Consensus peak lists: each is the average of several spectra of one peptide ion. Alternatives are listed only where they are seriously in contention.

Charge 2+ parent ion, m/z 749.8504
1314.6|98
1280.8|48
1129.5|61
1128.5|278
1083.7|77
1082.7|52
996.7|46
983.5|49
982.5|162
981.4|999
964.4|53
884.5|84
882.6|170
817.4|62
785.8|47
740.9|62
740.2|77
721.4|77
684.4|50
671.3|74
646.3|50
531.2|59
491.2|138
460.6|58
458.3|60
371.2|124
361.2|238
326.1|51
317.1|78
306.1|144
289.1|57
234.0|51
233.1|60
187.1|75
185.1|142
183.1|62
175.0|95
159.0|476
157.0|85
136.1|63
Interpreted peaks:
y7 981.4
immonium W 159.0
y8 1128.5
y2 361.2
y7 13C 982.5
b2 185.1
y7++ 491.2
b3 371.2
y9 1314.6
y1 175.0
y1-H2O or a2 157.0
y6 884.5
y5 721.4
immonium Y 136.1
parent-H2O++ 740.9
y8 13C 1129.5
y3-H2O 458.3
y7-NH3 964.4
Hits: {"AIWFPYNMDWR": "99%"}
Molecular formula: C73H95N17O16S
Monoisotopic mass: 1497.6863 Da
Matched intensity: 69%
Stretches of unproven order: A1-I2, N7-D9

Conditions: The sample originates from Escherichia coli. Fragmentation was done with HCD. The fragment scans are low resolution (about ±0.5 m/z).